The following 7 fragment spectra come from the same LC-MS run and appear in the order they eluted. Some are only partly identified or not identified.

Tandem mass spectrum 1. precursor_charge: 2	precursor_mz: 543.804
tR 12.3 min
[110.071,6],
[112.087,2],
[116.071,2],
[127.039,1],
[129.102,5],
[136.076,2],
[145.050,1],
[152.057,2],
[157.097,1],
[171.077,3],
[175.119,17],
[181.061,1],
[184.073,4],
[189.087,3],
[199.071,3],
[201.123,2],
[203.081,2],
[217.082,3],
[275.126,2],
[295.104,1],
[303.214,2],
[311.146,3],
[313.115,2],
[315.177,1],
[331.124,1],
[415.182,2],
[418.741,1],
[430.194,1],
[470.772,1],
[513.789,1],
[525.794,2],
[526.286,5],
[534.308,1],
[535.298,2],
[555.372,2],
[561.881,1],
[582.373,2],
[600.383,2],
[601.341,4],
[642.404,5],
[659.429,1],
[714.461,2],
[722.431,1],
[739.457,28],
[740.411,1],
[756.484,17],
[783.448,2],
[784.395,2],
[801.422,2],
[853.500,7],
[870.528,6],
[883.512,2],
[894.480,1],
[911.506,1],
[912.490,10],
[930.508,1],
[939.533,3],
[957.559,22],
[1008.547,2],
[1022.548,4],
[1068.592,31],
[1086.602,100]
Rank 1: ESNPSIRKR
Est. probability: 99%
Formula: C44H79N17O15
Taxon: Homo sapiens
Matched peaks: {"imm R-NH3": 112.09, "y1": 175.12, "a2": 189.09, "b2-H2O": 199.07, "b2": 217.08, "y2": 303.21, "b3-H2O": 313.12, "b3": 331.12, "y8-NH3^2+": 470.77, "y4-NH3": 555.37, "int. PSIRK": 582.37, "y5-NH3": 642.40, "y5": 659.43, "y6-NH3": 739.46, "y6": 756.48, "b7": 784.40, "y7-NH3": 853.50, "y7": 870.53, "b8-H2O": 894.48, "b8": 912.49, "y8": 957.56, "precursor": 1086.60}

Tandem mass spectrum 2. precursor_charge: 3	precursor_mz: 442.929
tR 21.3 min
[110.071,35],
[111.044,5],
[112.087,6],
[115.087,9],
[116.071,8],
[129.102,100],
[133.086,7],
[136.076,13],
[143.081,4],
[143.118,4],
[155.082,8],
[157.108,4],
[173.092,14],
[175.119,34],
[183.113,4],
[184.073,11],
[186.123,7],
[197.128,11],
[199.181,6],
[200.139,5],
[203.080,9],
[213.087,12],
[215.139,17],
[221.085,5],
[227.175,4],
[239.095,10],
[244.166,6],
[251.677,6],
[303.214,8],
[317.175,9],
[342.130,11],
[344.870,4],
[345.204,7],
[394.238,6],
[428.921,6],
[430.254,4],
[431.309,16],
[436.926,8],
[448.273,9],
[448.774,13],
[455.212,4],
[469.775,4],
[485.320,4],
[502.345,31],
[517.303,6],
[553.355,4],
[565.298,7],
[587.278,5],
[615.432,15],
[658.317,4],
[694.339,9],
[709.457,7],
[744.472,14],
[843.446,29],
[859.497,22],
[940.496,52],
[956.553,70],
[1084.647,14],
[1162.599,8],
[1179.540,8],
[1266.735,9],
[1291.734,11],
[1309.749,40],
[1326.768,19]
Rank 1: EIKPDELAKKR
Est. probability: 99%
Formula: C58H103N17O18
Taxon: Homo sapiens
Matched peaks: {"imm R-NH3": 112.09, "y1-H2O": 157.11, "y1": 175.12, "a2": 215.14, "y4^2+": 251.68, "y2": 303.21, "int. PDE": 342.13, "y7^2+": 430.25, "y3": 431.31, "precursor-H2O^3+": 436.93, "int. PDEL": 455.21, "y8-H2O^2+": 469.78, "y4-NH3": 485.32, "y4": 502.35, "b5-H2O": 565.30, "y5": 615.43, "b6-H2O": 694.34, "y6": 744.47, "y7": 859.50, "y8": 956.55, "y9": 1084.65, "precursor": 1326.77}

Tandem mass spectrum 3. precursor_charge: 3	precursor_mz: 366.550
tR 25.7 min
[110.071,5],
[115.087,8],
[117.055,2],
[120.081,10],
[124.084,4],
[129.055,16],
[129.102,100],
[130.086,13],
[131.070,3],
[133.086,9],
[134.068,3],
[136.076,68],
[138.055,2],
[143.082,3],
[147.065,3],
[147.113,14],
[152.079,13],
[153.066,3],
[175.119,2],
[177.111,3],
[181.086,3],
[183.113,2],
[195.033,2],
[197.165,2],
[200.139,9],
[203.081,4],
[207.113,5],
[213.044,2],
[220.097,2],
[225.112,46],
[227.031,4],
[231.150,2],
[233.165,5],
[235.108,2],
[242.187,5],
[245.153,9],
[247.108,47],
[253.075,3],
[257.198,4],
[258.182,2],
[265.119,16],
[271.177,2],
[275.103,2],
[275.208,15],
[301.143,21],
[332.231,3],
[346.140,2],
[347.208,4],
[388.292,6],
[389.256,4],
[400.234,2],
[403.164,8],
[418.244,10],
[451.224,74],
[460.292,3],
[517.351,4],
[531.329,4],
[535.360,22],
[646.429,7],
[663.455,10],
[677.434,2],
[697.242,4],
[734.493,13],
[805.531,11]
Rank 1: EYAAKFLKK
Est. probability: 75%
Not ruled out: EYAAKFIKK (prob. 25%)
The sequence fits with Ile and with Leu.
Matched peaks (best match): {"imm F": 120.08, "y1-H2O": 129.10, "y1-NH3": 130.09, "imm Y": 136.08, "y1": 147.11, "y2-H2O": 257.20, "y2-NH3": 258.18, "a2": 265.12, "int. AAK": 271.18, "b2-H2O": 275.10, "y2": 275.21, "y5^2+": 332.23, "b3-H2O": 346.14, "int. AKF": 347.21, "y3": 388.29, "int. KFL": 389.26, "int. AAKF": 418.24, "int. AKFL": 460.29, "y4-H2O": 517.35, "y4": 535.36, "y5-NH3": 646.43, "y5": 663.46, "y6": 734.49, "y7": 805.53}

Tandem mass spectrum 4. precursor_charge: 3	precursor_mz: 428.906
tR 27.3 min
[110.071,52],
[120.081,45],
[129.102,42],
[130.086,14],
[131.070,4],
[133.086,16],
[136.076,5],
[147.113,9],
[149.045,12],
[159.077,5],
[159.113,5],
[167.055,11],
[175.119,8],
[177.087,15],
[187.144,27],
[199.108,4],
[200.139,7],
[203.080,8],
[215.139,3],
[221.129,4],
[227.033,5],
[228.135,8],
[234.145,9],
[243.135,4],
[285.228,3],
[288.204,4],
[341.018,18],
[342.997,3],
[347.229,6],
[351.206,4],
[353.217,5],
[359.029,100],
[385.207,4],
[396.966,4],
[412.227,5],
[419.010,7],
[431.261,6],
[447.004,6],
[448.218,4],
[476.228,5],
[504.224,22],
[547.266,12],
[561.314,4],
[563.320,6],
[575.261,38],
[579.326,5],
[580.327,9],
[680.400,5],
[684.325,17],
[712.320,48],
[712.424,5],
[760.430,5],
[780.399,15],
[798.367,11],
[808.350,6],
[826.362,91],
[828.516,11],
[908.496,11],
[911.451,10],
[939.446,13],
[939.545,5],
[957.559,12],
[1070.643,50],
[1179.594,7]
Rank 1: FTKKSNSGFLR
Est. probability: 90%
Formula: C58H93N17O16
Taxon: Homo sapiens
Matched peaks: {"imm F": 120.08, "y1": 175.12, "a2": 221.13, "y2": 288.20, "y5-H2O": 561.31, "y5": 579.33, "y7": 780.40, "y8": 908.50}

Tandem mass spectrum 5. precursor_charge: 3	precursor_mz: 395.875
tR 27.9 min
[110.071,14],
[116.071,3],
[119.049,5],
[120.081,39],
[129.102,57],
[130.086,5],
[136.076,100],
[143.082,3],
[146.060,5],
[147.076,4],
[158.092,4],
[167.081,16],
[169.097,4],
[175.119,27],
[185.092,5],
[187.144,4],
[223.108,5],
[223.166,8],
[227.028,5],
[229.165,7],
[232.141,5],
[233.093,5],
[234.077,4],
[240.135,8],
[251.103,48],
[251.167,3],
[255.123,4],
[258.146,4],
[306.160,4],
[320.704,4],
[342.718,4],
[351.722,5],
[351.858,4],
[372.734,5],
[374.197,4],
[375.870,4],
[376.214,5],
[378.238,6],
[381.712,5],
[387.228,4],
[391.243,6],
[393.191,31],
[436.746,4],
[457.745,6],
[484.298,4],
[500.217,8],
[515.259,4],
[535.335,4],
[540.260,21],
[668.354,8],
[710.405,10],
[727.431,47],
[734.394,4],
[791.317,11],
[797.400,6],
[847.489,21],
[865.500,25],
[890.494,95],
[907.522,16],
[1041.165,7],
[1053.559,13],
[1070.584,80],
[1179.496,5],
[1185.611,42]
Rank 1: DYYSRLRGR
Est. probability: 99%
Formula: C51H80N18O15
Taxon: Homo sapiens
Matched peaks: {"imm Y": 136.08, "y1-NH3": 158.09, "y1": 175.12, "y2": 232.14, "a2": 251.10, "y4^2+": 251.17, "y5-NH3^2+": 320.70, "y6^2+": 372.73, "y4-NH3": 484.30, "y6-NH3": 727.43, "y7-NH3": 890.49, "y7": 907.52, "y8-NH3": 1053.56, "y8": 1070.58, "precursor": 1185.61}

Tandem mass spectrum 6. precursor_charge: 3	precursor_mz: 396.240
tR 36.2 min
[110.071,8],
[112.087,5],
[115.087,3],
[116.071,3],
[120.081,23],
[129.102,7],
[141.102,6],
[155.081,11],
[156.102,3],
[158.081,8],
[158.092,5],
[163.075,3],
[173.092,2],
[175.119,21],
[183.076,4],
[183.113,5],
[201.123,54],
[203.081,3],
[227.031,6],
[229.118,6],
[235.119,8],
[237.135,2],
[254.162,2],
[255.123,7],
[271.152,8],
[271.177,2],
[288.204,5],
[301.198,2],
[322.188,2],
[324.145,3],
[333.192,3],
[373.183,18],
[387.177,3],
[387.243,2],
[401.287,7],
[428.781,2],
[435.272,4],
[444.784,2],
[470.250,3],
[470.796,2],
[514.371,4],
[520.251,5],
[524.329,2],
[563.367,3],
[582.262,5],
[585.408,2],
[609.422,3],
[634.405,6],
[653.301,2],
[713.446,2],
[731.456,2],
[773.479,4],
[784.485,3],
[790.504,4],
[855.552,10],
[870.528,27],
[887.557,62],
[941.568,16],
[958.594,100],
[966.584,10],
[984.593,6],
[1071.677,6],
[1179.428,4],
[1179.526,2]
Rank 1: DLAPRAKIFR
Est. probability: 99%
Formula: C54H91N17O13
Taxon: Homo sapiens
Matched peaks: {"imm R-NH3": 112.09, "imm F": 120.08, "y1-NH3": 158.09, "y1": 175.12, "a2": 201.12, "b2": 229.12, "int. PR": 254.16, "y2": 322.19, "y6-NH3^2+": 387.24, "y3": 435.27, "y4": 563.37, "y5": 634.41, "int. PRAKIF": 713.45, "y6-NH3": 773.48, "y6": 790.50, "y7-NH3": 870.53, "y7": 887.56, "y8-NH3": 941.57, "y8": 958.59, "y9": 1071.68}
Apparently also in the isolation window: EAENRALILR (3+, m/z 395.56): y2 288.20, y3 401.29, y4 514.37, y5 585.41, y7 855.55, y8 984.59

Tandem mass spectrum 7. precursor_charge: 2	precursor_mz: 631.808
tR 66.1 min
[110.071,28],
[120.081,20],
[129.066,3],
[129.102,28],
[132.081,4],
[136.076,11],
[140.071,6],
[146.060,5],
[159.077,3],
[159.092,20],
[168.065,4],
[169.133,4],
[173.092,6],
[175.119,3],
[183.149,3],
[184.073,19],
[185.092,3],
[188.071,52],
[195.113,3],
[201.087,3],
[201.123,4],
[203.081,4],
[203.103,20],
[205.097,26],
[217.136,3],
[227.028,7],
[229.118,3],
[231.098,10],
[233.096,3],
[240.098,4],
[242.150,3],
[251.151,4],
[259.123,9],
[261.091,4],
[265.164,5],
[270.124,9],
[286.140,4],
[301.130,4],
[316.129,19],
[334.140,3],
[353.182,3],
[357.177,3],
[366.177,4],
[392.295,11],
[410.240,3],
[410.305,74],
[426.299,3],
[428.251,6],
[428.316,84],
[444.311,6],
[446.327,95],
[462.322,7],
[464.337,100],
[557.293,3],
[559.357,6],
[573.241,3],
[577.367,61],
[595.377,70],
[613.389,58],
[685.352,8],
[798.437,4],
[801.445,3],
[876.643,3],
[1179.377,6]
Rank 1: AEKVEQLMEW
Est. probability: 90%
Formula: C56H87N13O18S
Taxon: Homo sapiens
Matched peaks: {"imm W": 159.09, "a2": 173.09, "b2": 201.09, "y1": 205.10, "y2-H2O": 316.13, "y2": 334.14, "b4-H2O": 410.24, "b4": 428.25, "b5": 557.29, "b6": 685.35, "b7": 798.44}

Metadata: Sampled organism(s): Homo sapiens. Proteogenomic study of the MHC class I immunopeptidome of primary non-small cell lung cancer tumors, using sample-specific RNA-seq databases to identify MHC I-associated peptides and classify them as mutated or unmutated tumor antigens. All runs are tumor samples from individual patients, some injected twice, with no treatment or control groups. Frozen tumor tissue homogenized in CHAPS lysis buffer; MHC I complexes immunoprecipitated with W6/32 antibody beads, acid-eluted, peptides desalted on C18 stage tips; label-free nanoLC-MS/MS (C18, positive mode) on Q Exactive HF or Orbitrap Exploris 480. No protease was used to prepare these peptides.